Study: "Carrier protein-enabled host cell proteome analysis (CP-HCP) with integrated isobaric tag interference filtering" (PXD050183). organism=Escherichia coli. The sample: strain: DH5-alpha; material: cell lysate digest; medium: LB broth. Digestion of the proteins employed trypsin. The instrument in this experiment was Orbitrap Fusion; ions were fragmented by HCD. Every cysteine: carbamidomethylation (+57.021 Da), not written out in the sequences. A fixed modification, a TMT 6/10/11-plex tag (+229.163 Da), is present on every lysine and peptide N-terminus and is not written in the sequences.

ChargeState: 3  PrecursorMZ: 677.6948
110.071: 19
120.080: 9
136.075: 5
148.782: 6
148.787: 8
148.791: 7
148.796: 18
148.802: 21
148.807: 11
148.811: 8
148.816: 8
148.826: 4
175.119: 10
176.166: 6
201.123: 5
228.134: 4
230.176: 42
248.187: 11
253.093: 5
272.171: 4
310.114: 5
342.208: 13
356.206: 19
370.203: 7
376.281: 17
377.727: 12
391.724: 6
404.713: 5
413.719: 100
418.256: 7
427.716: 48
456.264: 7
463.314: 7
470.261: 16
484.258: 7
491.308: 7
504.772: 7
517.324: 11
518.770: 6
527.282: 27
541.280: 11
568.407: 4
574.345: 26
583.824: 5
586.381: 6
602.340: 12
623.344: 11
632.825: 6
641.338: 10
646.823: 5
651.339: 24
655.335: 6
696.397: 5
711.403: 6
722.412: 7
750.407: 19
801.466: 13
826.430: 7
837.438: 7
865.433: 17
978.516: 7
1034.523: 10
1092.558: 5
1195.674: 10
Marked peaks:
y1 +K	376.281
y2 +S[Formyl]	491.308
y3 +C	651.339
y4 +V	750.407
y5 +D	865.433
y6 +L	978.516
y7 +N	1092.558
b2 +ST	418.256
b3 +V	517.324
b4 +G	574.345
b5 +H	711.403
b5++	356.206
b6 +D	826.430
b6++	413.719
b7++ +L	470.261
b8++ +N	527.282
b9++ +L	583.824
b10++ +D	641.338
b6-H2O++	404.713
b8-NH3++	518.770
b10-NH3++	632.825
internal TV	201.123
internal LN	228.134
internal HD	253.093
internal GHD	310.114
Imm-H	110.071
Best hit: STVGHDLNLDVCS[Formyl]K (90%)
Modified residues: formylation on S13
Molecular formula: C80[13C]8H145N21[15N]2O29S
Error: +5.8 ppm
Matched intensity: 49%
Backbone bonds with an ion: 12 of 13
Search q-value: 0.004
Protein match: Large ribosomal subunit protein bL31 (rpmE, P0A7N0)
Location: 26-39
Species: Escherichia coli
Residues whose order the peaks leave open: S1-T2